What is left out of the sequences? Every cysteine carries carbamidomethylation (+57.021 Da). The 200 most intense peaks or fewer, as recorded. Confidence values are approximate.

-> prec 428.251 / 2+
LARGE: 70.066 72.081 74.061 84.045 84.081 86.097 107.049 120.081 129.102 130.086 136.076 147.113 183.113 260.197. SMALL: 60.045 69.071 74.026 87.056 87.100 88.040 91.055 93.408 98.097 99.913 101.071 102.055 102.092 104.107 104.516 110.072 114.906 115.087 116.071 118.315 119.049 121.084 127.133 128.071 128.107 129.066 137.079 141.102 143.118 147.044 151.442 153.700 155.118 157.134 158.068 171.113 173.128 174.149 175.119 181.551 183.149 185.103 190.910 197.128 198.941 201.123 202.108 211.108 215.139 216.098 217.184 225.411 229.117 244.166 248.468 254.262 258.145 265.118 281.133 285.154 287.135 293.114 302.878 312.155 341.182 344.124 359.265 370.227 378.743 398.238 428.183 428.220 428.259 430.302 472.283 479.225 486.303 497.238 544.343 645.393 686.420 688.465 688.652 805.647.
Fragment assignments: 147.113: y1, 260.197: y2, 359.265: y3, 430.302: y4, 544.343: y5, 645.393: y6, 211.108: b2, 312.155: b3, 497.238: b5, 129.102: y1-H2O, 130.086: y1-NH3, 479.225: b5-H2O, 84.045: a1, 183.113: a2, 285.154: internal-NAV, 287.135: internal-TNA, 398.238: internal-NAVL, 72.081: imm V, 74.061: imm T, 84.081: imm K-NH3, 86.097: imm L/I, 87.056: imm N, 101.071: imm Q, 87.100: imm L/I iso1
Best match: [-17.0265]-QVTNAVLK, firm, 99%
Mods: cyclisation to pyroglutamate on the N-terminus | Theoretical neutral mass: 854.4862 Da | Intensity explained: 52% | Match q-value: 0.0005 | Protein match: Cullin-1 (Cul1, Q9WTX6) | Taxon: Mus musculus | Order not fixed by the main ion series: Q1-V2

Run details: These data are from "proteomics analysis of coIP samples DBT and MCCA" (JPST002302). Sample: Mus musculus. Sample conditions: treatment: IgG control pull-down. The proteins had been digested by trypsin. Recorded with HCD fragmentation (instrument: Q Exactive).